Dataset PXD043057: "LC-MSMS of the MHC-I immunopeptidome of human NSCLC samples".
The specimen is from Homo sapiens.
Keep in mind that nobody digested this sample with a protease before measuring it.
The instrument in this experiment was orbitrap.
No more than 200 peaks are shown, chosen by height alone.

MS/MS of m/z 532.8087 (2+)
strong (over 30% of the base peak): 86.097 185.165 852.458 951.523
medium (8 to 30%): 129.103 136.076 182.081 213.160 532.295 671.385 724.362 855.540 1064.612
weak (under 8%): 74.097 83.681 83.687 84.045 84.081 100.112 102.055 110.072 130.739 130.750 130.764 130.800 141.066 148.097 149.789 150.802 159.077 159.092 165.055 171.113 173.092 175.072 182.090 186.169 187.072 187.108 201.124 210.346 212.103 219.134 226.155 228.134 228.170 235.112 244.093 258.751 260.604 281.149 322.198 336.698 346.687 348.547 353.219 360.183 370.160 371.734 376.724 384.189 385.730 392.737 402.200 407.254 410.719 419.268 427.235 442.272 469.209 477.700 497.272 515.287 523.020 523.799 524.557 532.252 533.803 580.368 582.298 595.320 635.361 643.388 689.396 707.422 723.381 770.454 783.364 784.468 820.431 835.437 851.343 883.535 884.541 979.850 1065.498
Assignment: IVKERGTVY
Confidence: 99%
Mods: none; Calculated mass: 1063.6026 Da; Precursor mass error: +0.2 ppm; Share of listed intensity explained: 70%; Bonds covered: 6 of 8; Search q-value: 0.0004; From protein: Peptidyl-prolyl cis-trans isomerase FKBP4 (FKBP4, Q02790); Observed mass: 1063.603 Da; Order not fixed by the main ion series: R5-T7
What each peak is:
84.045 → imm. E-H2O
84.081 → imm. K-NH3
86.097 → imm. L/I
102.055 → imm. E
136.076 → imm. Y
141.066 → int GT-H2O
159.077 → int GT
182.081 → y1
185.165 → a2
186.169 → a2 isotope
201.124 → int TV
213.160 → b2
228.170 → int VK
281.149 → y2
392.737 → b7++
442.272 → b8++
523.799 → parent-H2O++
595.320 → y5
724.362 → y6
784.468 → b7
835.437 → y7-NH3
852.458 → y7
855.540 → a8
883.535 → b8
884.541 → b8 isotope
951.523 → y8
1064.612 → parent